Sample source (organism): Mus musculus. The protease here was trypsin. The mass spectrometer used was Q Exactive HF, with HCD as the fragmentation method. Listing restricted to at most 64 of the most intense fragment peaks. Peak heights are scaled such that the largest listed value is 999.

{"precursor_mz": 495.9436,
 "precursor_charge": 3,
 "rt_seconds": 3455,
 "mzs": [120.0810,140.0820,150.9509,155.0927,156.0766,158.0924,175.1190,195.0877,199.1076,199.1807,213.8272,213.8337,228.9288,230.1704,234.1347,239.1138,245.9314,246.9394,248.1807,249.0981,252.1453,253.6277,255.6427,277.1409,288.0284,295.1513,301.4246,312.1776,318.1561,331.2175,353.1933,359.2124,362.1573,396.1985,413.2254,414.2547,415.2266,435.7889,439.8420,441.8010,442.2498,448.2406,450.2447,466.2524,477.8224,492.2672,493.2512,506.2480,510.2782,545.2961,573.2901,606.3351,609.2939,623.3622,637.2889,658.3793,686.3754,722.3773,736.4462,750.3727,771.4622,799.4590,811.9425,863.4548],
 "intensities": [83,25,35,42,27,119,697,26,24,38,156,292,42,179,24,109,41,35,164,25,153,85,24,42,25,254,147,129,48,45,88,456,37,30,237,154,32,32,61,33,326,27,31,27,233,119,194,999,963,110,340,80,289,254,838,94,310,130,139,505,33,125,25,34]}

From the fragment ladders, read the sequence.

The uncharged mass of the precursor at m/z 495.9436 (3+) is 1484.809 Da.

For the y series, read from the C-terminus and start from water plus a proton (19.018):
y1 175.1190: +156.1012 = R
y2 312.1776: +137.0586 = H
y3 413.2254: +101.0478 = T
y4 510.2782: +97.0528 = P
y5 623.3622: +113.0840 = L/I
y6 736.4462: +113.0840 = L/I
Going from the last y ion to the whole peptide (MH+): 749.37 = a gap of unknown composition

With a proton (1.007) as the starting point, the b ladder from the N-terminus reads:
b1 359.2124: +358.2051 = E with the terminal +229.16
b2 506.2480: +147.0356 = M(+15.99)
b3 637.2889: +131.0409 = M
b4 750.3727: +113.0838 = L/I
b5 863.4548: +113.0821 = L/I

The match is the peptide [TMT6plex]-EM[Oxidation]MLLLPTHR. Its calculated mass is 1484.805 Da. Caveat: nothing in these steps tells L from I.

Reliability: 99%
Fragment annotation:
- y1-NH3, 158.0924
- y1, 175.1190
- int PT, 199.1076
- cleaved tag, 230.1704
- int TH, 239.1138
- y4 2+, 255.6427
- y2-NH3, 295.1513
- y2, 312.1776
- a1, 331.2175
- b1, 359.2124
- y3-NH3, 396.1985
- y3, 413.2254
- b2-CH4SO, 442.2498
- y4-H2O, 492.2672
- y4-NH3, 493.2512
- b2, 506.2480
- y4, 510.2782
- b3-CH4SO, 573.2901
- y5-NH3, 606.3351
- a3, 609.2939
- y5, 623.3622
- b3, 637.2889
- b4-CH4SO, 686.3754
- a4, 722.3773
- y6, 736.4462
- b4, 750.3727
- b5-CH4SO, 799.4590
- b5, 863.4548